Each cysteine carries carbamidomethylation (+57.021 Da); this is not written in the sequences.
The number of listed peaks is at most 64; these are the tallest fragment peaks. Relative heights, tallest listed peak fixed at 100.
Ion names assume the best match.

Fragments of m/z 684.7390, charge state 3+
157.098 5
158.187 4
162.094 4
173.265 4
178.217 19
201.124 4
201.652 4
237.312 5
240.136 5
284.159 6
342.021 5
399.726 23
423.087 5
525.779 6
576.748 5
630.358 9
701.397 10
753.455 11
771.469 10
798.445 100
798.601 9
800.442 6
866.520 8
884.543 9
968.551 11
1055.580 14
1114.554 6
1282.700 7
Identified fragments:
630.358,y5+
701.397,y6+
798.445,y7+
399.726,y7++
968.551,y9+
1055.580,y10+
884.543,b9+
284.159,b3-H2O+
753.455,b8-H2O+
201.124,int. TV
First choice: TTVLTAALLLSGIPAEVINR (highly likely)
Modifications: none
Elemental formula: C92H162N24O28

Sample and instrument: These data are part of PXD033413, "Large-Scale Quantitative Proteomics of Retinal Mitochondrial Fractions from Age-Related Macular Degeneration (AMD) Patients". The material is from Homo sapiens. Digestion: trypsin. Instrument | Orbitrap Fusion Lumos.